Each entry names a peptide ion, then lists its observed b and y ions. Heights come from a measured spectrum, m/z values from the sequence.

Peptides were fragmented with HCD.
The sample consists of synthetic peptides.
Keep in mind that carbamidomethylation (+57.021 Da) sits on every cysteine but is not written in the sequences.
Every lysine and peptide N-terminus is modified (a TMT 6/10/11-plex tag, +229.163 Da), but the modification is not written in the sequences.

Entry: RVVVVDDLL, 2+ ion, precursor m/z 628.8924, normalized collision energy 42
<pre>
[132.102]=50 (y1)
[245.186]=40 (y2)
[342.242]=120 (b4^2)
[386.271]=50 (b1)
[391.776]=90 (b5^2)
[449.290]=400 (b6^2)
[485.340]=30 (b2)
[506.803]=999 (b7^2)
[563.345]=30 (b8^2)
[584.408]=50 (b3)
[683.477]=80 (b4)
[782.545]=30 (b5)
[897.572]=110 (b6)
[1012.599]=260 (b7)
</pre>

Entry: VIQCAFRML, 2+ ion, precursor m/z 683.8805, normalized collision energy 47
<pre>
[132.102]=60 (y1)
[263.142]=120 (y2)
[329.239]=999 (b1)
[419.243]=100 (y3)
[442.323]=749 (b2)
[552.813]=50 (b7^2)
[566.312]=80 (y4)
[570.381]=649 (b3)
[637.349]=110 (y5)
[730.412]=430 (b4)
[797.380]=90 (y6)
[801.449]=230 (b5)
[925.438]=190 (y7)
[948.517]=90 (b6)
[1038.522]=100 (y8)
</pre>

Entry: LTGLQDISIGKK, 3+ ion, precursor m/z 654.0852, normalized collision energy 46
<pre>
[343.254]=719 (b1)
[367.270]=20 (y2^2)
[376.276]=539 (y1)
[395.781]=100 (y3^2)
[444.302]=390 (b2)
[452.323]=90 (y4^2)
[495.839]=140 (y5^2)
[501.323]=939 (b3)
[552.381]=220 (y6^2)
[609.895]=30 (y7^2)
[614.407]=529 (b4)
[673.924]=30 (y8^2)
[730.466]=10 (y9^2)
[733.534]=80 (y2)
[742.466]=210 (b5)
[758.977]=20 (y10^2)
[790.555]=400 (y3)
[792.990]=20 (b11^2)
[809.501]=40 (y11^2)
[857.493]=999 (b6)
[903.639]=120 (y4)
[970.577]=130 (b7)
[990.671]=220 (y5)
[1057.609]=140 (b8)
[1103.755]=50 (y6)
[1170.693]=20 (b9)
[1218.782]=60 (y7)
[1227.715]=30 (b10)
[1346.841]=30 (y8)
</pre>

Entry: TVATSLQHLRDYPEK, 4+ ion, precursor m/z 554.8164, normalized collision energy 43
<pre>
[253.163]=50 (y2^2)
[301.689]=130 (y3^2)
[331.218]=549 (b1)
[376.276]=849 (y1)
[429.573]=60 (y8^3)
[430.286]=979 (b2)
[484.610]=40 (b11^3)
[501.323]=829 (b3)
[505.318]=380 (y2)
[518.785]=120 (y6^2)
[534.306]=40 (b8^2)
[575.327]=280 (y7^2)
[602.371]=999 (y3)
[643.856]=559 (y8^2)
[689.403]=529 (b5)
[707.886]=250 (y9^2)
[726.412]=130 (b11^2)
[764.428]=100 (y10^2)
[765.434]=190 (y4)
[802.487]=70 (b6)
[807.944]=60 (y11^2)
[880.461]=70 (y5)
[893.986]=20 (y13^2)
[930.546]=60 (b7)
</pre>

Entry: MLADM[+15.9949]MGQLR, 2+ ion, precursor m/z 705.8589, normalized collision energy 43
<pre>
[175.119]=789 (y1)
[288.203]=90 (y2)
[361.211]=649 (b1)
[416.262]=60 (y3)
[473.283]=190 (y4)
[474.295]=360 (b2)
[545.332]=210 (b3)
[604.324]=100 (y5)
[660.359]=999 (b4)
[807.394]=50 (b5)
</pre>

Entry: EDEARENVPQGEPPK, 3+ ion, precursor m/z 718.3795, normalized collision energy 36
<pre>
[237.168]=30 (y2^2)
[285.694]=180 (y3^2)
[359.213]=60 (b1)
[376.276]=370 (y1)
[415.714]=60 (b5^2)
[473.328]=310 (y2)
[474.240]=220 (b2)
[480.235]=40 (b6^2)
[491.282]=80 (y7^2)
[537.257]=180 (b7^2)
[570.381]=999 (y3)
[586.791]=130 (b8^2)
[603.282]=140 (b3)
[635.317]=50 (b9^2)
[674.319]=60 (b4)
[699.347]=130 (b10^2)
[727.857]=120 (b11^2)
[740.409]=10 (y11^2)
[756.445]=140 (y5)
[775.928]=160 (y12^2)
[792.379]=509 (b12^2)
[830.421]=10 (b5)
[840.449]=160 (y13^2)
[884.504]=40 (y6)
[897.963]=80 (y14^2)
[959.463]=10 (b6)
[981.557]=250 (y7)
[1073.506]=60 (b7)
[1080.625]=20 (y8)
[1172.574]=110 (b8)
[1323.711]=10 (y10)
[1397.686]=20 (b10)
[1454.707]=20 (b11)
[1583.750]=140 (b12)
</pre>

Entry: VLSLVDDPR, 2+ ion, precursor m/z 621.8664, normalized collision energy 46
<pre>
[175.119]=539 (y1)
[272.172]=999 (y2)
[329.239]=230 (b1)
[442.323]=120 (b2)
[529.355]=160 (b3)
[642.439]=40 (b4)
[856.534]=20 (b6)
[971.561]=10 (b7)
</pre>

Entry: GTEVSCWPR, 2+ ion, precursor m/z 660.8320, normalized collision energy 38
<pre>
[175.119]=250 (y1)
[272.172]=500 (y2)
[287.192]=166 (b1)
[388.239]=166 (b2)
[458.251]=166 (y3)
[517.282]=666 (b3)
[616.350]=416 (b4)
[703.382]=416 (b5)
[705.314]=166 (y5)
[804.382]=416 (y6)
[863.413]=999 (b6)
[933.425]=83 (y7)
[1034.472]=166 (y8)
[1049.492]=250 (b7)
</pre>

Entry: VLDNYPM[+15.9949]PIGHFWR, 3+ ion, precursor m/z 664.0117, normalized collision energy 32
<pre>
[175.119]=70 (y1)
[323.166]=20 (y4^2)
[329.239]=90 (b1)
[351.677]=30 (y5^2)
[361.198]=40 (y2)
[408.219]=20 (y6^2)
[442.323]=80 (b2)
[456.746]=210 (y7^2)
[508.267]=70 (y3)
[530.263]=30 (y8^2)
[557.350]=310 (b3)
[578.790]=150 (y9^2)
[645.326]=70 (y4)
[671.393]=969 (b4)
[702.347]=320 (y5)
[815.431]=90 (y6)
[834.456]=829 (b5)
[912.484]=999 (y7)
[931.509]=20 (b6)
[1059.519]=50 (y8)
[1078.544]=60 (b7)
[1156.572]=70 (y9)
</pre>

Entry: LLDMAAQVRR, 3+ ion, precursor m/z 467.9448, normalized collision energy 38
<pre>
[175.119]=420 (y1)
[215.648]=20 (y3^2)
[279.677]=40 (y4^2)
[315.196]=70 (y5^2)
[331.220]=30 (y2)
[343.254]=170 (b1)
[350.714]=50 (y6^2)
[416.235]=779 (y7^2)
[430.288]=40 (y3)
[456.338]=130 (b2)
[473.748]=50 (y8^2)
[530.290]=120 (y9^2)
[558.347]=50 (y4)
[571.365]=999 (b3)
[614.358]=110 (b9^2)
[629.384]=70 (y5)
[700.421]=30 (y6)
[702.406]=280 (b4)
[773.443]=130 (b5)
[831.462]=10 (y7)
[844.480]=50 (b6)
[946.489]=20 (y8)
[972.539]=20 (b7)
[1071.607]=10 (b8)
</pre>

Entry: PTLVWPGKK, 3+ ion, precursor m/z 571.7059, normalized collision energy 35
<pre>
[367.270]=30 (y2^2)
[376.276]=360 (y1)
[395.781]=30 (y3^2)
[428.271]=200 (b2)
[444.308]=999 (y4^2)
[537.347]=649 (y5^2)
[541.355]=440 (b3)
[586.881]=270 (y6^2)
[640.423]=599 (b4)
[643.423]=150 (y7^2)
[669.421]=90 (b8^2)
[693.947]=100 (y8^2)
[790.555]=80 (y3)
[826.502]=180 (b5)
[887.608]=509 (y4)
[1073.687]=140 (y5)
[1172.756]=50 (y6)
[1386.887]=10 (y8)
</pre>

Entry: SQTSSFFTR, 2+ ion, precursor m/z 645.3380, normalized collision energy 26
<pre>
[175.119]=999 (y1)
[276.167]=70 (y2)
[317.202]=350 (b1)
[445.261]=250 (b2)
[546.308]=180 (b3)
[633.341]=220 (b4)
[657.336]=110 (y5)
[720.373]=410 (b5)
[744.367]=160 (y6)
[845.415]=330 (y7)
[867.441]=859 (b6)
[973.474]=340 (y8)
[1014.509]=579 (b7)
[1115.557]=639 (b8)
</pre>

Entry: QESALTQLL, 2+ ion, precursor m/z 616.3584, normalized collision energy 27
<pre>
[132.102]=83 (y1)
[245.186]=486 (y2)
[373.245]=55 (y3)
[474.292]=55 (y4)
[487.271]=28 (b2)
[574.303]=55 (b3)
[645.341]=611 (b4)
[758.425]=999 (b5)
[859.472]=361 (b6)
[987.531]=888 (b7)
[1100.615]=28 (b8)
</pre>

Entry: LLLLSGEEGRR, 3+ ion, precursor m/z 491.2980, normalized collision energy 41
<pre>
[175.119]=480 (y1)
[194.624]=180 (y3^2)
[259.146]=130 (y4^2)
[323.667]=20 (y5^2)
[331.220]=20 (y2)
[343.254]=470 (b1)
[352.178]=60 (y6^2)
[388.242]=60 (y3)
[395.694]=90 (y7^2)
[452.236]=50 (y8^2)
[456.338]=999 (b2)
[508.778]=80 (y9^2)
[517.284]=40 (y4)
[565.320]=100 (y10^2)
[569.422]=789 (b3)
[646.327]=10 (y5)
[649.388]=40 (b10^2)
[682.506]=140 (b4)
[703.348]=60 (y6)
[769.539]=30 (b5)
[790.380]=130 (y7)
[826.560]=30 (b6)
[903.464]=70 (y8)
[955.603]=30 (b7)
[1016.548]=30 (y9)
[1084.645]=20 (b8)
[1129.632]=10 (y10)
[1141.667]=20 (b9)
</pre>